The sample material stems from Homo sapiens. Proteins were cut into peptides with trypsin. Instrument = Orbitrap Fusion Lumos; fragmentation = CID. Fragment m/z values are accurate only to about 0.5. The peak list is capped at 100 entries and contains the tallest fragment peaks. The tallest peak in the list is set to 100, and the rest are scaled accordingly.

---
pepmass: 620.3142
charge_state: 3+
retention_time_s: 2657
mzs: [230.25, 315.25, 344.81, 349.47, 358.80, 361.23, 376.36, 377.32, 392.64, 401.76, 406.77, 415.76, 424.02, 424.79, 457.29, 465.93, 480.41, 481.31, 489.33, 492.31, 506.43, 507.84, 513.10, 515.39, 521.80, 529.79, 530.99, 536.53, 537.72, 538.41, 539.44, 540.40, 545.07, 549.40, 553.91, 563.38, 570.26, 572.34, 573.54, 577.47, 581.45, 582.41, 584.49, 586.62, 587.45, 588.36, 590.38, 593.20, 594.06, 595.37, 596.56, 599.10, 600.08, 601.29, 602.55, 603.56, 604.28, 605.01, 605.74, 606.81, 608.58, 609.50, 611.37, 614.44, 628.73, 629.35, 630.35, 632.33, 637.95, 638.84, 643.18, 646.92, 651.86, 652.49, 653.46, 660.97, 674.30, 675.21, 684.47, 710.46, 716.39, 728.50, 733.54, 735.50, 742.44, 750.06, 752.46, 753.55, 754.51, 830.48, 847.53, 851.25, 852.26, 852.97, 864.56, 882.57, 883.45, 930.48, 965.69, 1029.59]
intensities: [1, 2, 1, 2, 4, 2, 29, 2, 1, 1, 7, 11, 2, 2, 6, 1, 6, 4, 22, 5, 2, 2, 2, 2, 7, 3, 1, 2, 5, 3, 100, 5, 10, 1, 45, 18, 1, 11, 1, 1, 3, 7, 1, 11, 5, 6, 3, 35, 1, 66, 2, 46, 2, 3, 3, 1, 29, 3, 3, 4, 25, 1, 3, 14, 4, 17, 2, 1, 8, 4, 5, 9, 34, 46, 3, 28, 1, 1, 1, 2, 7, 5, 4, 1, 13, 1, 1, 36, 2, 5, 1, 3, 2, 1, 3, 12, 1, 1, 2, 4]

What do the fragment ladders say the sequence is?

The precursor m/z of 620.3142 at charge 3+ translates to a neutral mass of 1857.921 Da.

Series: y; read from: C-terminus; start: water plus a proton (19.018):
y1 376.36: +357.34 = K(+229.16)
y2 539.44: +163.08 = Y
y3 652.49: +113.05 = L/I
y4 753.55: +101.06 = T
y5 882.57: +129.02 = E
y6 1029.59: +147.02 = a gap consistent with F, or M(+15.99)
Remaining mass between the last y ion and MH+: 829.34 = a stretch of undetermined residues

b ladder, read from the N-terminal end, beginning with a proton (1.007):
b2 492.31: +491.30 = possibly D + F, or D + M(+15.99), or M + M, or V + Y, after taking off the terminal +229.16 (order not shown)
b3 629.35: +137.04 = H
b4 716.39: +87.04 = S
b5 830.48: +114.09 = N

So far the sequence reads <gap 491.30>HSN<gap 147.02>ETLYK[TMT6plex], with masses in place of the unread parts. L = Leu or Ile.

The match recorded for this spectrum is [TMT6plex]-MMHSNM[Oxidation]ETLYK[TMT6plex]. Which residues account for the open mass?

Gap 491.30 -> [TMT6plex]-MM (491.244)
Gap 147.02 -> M[Oxidation] (147.035)
Its calculated mass is 1857.919 Da, and the precursor gives 1857.921.

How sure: near certain, 99%
Annotated peaks:
358.80 → b(4)²⁺
376.36 → y(1)
377.32 → y(1)+i
415.76 → b(5)²⁺
489.33 → b(6)²⁺
492.31 → b(2)
515.39 → y(6)²⁺
539.44 → y(2)
540.40 → y(2)+i
545.07 → b(7)-H2O²⁺
553.91 → b(7)²⁺
563.38 → y(7)-H2O²⁺
572.34 → y(7)²⁺
595.37 → b(8)-H2O²⁺
601.29 → a(3)
604.28 → b(8)²⁺
611.37 → b(3)-H2O
614.44 → prec-H2O³⁺
629.35 → b(3)
630.35 → b(3)+i
651.86 → b(9)-H2O²⁺
652.49 → y(3)
653.46 → y(3)+i
660.97 → b(9)²⁺
716.39 → b(4)
742.44 → b(10)²⁺
753.55 → y(4)
754.51 → y(4)+i
830.48 → b(5)
864.56 → y(5)-H2O
882.57 → y(5)
883.45 → y(5)+i
1029.59 → y(6)